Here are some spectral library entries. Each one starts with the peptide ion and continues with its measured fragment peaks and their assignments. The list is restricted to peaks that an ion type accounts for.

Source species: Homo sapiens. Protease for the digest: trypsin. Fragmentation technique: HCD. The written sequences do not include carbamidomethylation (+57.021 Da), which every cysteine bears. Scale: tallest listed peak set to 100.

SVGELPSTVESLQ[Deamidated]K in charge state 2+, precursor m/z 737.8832
102.0552 10 Imm-E
129.1018 26 y(1)-H2O
130.0856 6 y(1)-NH3
147.1122 15 y(1)
159.0757 8 internal GE-CO
159.1120 100 a(2)
173.1276 8 internal TV-CO
185.0911 5 internal PS
187.0707 36 internal GE
187.1068 56 b(2)
201.1225 8 internal TV
215.1381 29 internal EL-CO
226.1173 7 b(3)-H2O
243.1324 26 internal EL
244.1280 24 b(3)
258.1438 5 y(2)-H2O
268.1279 6 internal VGE-H2O
286.1383 12 internal VGE
300.1532 24 internal GEL
345.1760 15 a(4)
355.1594 17 b(4)-H2O
373.1703 28 b(4)
385.2053 5 internal PSTV
458.2579 7 y(4)-H2O
468.2419 7 b(5)-H2O
476.2691 22 y(4)
486.2524 5 b(5)
495.2568 13 y(9)(2+)
514.2471 8 internal PSTVE
605.3120 12 y(5)
704.3773 7 y(6)
805.4204 7 y(7)
892.4558 10 y(8)
971.4883 5 y(9)-H2O
989.5095 84 y(9)
1102.5938 12 y(10)
1288.6454 12 y(12)
Estimated probability: 99%

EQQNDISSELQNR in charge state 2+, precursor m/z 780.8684
101.0713 16 Imm-Q
102.0552 7 a(1)
175.1191 19 y(1)
240.0979 36 b(2)-H2O
243.1086 4 internal QN
258.1083 11 b(2)
289.1624 14 y(2)
358.1367 8 internal QND
368.1567 18 b(3)-H2O
386.1656 3 b(3)
417.2206 19 y(3)
530.3076 24 y(4)
597.2264 26 b(5)-H2O
615.2328 4 b(5)
643.3161 14 y(11)-H2O(2+)
643.8093 8 y(11)-NH3(2+)
659.3445 12 y(5)
746.3796 28 y(6)
815.3982 3 y(7)-H2O
816.3917 3 y(7)-NH3
833.4116 100 y(7)
946.4996 28 y(8)
1061.5212 23 y(9)
1158.5342 3 y(10)-NH3
1159.5295 4 y(10)-NH3 13C
1175.5691 24 y(10)
1286.5928 7 y(11)-NH3
Estimated probability: 99%